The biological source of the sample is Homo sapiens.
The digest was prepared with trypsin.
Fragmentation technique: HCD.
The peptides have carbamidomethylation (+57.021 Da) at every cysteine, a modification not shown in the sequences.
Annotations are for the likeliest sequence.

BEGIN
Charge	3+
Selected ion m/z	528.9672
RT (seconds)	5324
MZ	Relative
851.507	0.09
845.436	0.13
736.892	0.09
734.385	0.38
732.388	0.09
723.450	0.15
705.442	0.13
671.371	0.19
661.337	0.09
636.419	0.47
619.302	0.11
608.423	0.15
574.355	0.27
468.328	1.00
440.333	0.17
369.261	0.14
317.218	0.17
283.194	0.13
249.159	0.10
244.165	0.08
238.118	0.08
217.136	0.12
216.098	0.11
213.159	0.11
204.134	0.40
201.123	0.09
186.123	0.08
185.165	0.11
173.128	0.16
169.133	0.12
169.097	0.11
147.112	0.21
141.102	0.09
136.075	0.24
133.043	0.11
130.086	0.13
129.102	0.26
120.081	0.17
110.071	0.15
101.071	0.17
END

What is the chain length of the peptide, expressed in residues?
A total of 15 residues.

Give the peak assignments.
101.071 is imm(Q); 129.102 is y1-H2O; 130.086 is y1-NH3; 133.043 is imm(C(cam)); 141.102 is internal PA-CO; 147.112 is y1; 169.097 is internal PA; 173.128 is internal SL-CO; 185.165 is internal LV-CO; 186.123 is y2-H2O; 201.123 is internal SL; 204.134 is y2; 213.159 is internal LV; 216.098 is internal SQ; 283.194 is b5^2; 317.218 is y3; 369.261 is b3; 440.333 is a4; 468.328 is b4; 574.355 is y6; 608.423 is a6; 636.419 is b6; 705.442 is b7-H2O; 723.450 is b7; 734.385 is y7; 851.507 is b8

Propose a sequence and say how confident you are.
RLVVPASQCGSLIGK
Confidence: 99%

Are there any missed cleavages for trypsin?
The peptide has 1, after R1.

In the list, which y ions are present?
y1, y2, y3, y6 and y7.

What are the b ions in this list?
b3, b4, b5, b6, b7 and b8.